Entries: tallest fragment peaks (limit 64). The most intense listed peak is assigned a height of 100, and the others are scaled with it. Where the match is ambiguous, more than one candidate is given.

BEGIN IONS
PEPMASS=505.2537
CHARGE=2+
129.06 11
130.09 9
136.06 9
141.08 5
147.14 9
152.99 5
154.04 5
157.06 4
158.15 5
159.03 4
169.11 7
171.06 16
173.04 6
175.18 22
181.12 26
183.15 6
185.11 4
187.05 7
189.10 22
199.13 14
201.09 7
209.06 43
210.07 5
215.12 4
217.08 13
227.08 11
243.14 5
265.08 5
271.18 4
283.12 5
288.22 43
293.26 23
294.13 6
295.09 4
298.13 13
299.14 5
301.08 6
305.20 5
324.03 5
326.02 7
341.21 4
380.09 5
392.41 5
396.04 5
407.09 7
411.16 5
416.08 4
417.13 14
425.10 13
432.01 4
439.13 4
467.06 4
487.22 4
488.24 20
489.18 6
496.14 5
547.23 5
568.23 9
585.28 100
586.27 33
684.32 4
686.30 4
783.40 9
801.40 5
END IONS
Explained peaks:
mz,ion
157.06,y1-H2O
158.15,y1-NH3
175.18,y1
181.12,a2
209.06,b2
271.18,y2-NH3
288.22,y2
293.26,y5(2+)
324.03,b3
407.09,b4-H2O
417.13,y3
425.10,b4
488.24,y4
489.18,y4+i
568.23,y5-NH3
585.28,y5
586.27,y5+i
686.30,y6
783.40,y7-H2O
801.40,y7
Call: [Ammonia-loss]-QPDTPAELR (99%)
Modifications: ammonia loss on the N-terminus
Formula: C43H68N12O16
Precursor mass error: +5.2 ppm
Source protein: Maleylacetoacetate isomerase (Gstz1, P57113)
Taxon: Rattus norvegicus
Measured neutral mass: 1008.493 Da
Order not shown by the fragments: Q1-P2

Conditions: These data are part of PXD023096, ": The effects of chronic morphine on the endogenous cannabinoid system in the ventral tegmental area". The sample originates from Rattus norvegicus. Experimental condition: strain: Sprague Dawley; material: ventral tegmental area tissue; extract: RIPA lysate, SDS-PAGE in-gel trypsin digest. The measurements were made on Orbitrap Fusion Lumos. Fragment tolerance: 0.5 m/z.